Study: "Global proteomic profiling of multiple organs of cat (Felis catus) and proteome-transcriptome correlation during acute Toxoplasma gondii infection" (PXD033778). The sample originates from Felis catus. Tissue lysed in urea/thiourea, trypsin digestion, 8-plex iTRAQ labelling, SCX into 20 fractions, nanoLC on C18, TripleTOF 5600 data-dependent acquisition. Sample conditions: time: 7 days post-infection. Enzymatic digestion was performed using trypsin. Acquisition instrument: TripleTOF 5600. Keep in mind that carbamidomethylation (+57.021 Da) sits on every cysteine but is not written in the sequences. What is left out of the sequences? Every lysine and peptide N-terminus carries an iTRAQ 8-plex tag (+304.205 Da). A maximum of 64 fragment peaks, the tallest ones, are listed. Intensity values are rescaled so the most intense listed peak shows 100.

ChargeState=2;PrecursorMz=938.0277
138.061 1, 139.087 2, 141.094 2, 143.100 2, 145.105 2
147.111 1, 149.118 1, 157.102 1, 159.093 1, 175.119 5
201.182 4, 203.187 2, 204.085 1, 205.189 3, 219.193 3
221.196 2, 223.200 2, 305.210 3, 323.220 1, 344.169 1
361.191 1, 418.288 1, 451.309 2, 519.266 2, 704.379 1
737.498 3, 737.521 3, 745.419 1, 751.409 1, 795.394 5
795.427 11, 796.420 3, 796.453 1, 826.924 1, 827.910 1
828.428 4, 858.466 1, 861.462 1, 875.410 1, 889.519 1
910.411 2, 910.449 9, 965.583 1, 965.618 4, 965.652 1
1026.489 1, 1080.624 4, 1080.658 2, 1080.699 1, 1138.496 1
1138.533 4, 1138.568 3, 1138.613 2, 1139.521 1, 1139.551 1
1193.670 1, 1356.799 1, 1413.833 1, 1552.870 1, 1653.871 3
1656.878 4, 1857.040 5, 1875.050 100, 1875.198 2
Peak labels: immonium W 159.093 | y1+ 175.119 | y2-NH3+ 344.169 | y2+ 361.191 | y4+ 519.266 | b1+ 737.521 | y6+ 795.427 | y7+ 910.449 | b3+ 965.618 | b4+ 1080.658 | y9+ 1138.568 | b6+ 1356.799 | b7+ 1413.833
Top hit: KLDDLYGTWR
Assignment confidence: 0.99
Modifications: only the fixed ones | Formula: C72[13C]14H135N21[15N]2O23 | Error: -5.5 ppm | Share of listed intensity explained: 18% | Cleavages seen: 7 of 9 | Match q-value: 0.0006 | Organism: Felis catus | Precursor neutral mass: 1874.041 Da | Order not fixed by the main ion series: L2-D3, L5-Y6